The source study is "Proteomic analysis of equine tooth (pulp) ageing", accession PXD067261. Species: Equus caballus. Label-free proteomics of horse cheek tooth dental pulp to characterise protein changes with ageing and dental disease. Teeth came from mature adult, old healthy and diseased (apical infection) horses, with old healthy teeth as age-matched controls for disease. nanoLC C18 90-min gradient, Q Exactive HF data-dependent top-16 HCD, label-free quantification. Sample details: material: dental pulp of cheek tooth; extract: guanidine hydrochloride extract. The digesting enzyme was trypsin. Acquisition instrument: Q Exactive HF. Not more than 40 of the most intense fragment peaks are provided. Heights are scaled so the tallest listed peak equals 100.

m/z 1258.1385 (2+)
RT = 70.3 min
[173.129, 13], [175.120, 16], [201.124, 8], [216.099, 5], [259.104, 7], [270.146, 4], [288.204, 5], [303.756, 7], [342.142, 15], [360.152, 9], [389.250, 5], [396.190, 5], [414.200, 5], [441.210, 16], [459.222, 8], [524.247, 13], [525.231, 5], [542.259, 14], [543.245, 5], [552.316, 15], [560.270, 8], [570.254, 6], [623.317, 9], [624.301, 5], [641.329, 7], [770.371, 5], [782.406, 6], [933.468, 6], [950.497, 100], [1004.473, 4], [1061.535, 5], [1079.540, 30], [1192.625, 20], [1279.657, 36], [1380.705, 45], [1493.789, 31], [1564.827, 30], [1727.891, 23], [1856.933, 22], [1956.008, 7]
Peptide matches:
1) TVSGNTVEYALTSLEPATEYTLR (high)
Cleavages seen: 17 of 22
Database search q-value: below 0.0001
Protein: Tenascin (TNC, A0A3Q2HD92)
Organism: Equus caballus
Neutral mass: 2514.262 Da
Order not fixed by the main ion series: T1-V2, S3-N5, P16-A17, T18-E19
Matched peaks:
mz,ion
950.497,y8
1380.705,y12
1279.657,y11
1493.789,y13
1079.540,y9
1564.827,y14
1727.891,y15
1856.933,y16
1192.625,y10
441.210,b5-H2O
175.120,y1
552.316,y4
542.259,b6-H2O
173.129,a2
360.152,internal SGNT
459.222,b5
560.270,b6
201.124,b2
1956.008,y17
259.104,internal SGN
641.329,b7-H2O
933.468,y8-NH3
782.406,y6
216.099,internal NT
770.371,b8-H2O
543.245,b6-NH3
1061.535,y9-H2O
389.250,y3
288.204,y2
1004.473,b10-H2O
270.146,b3-H2O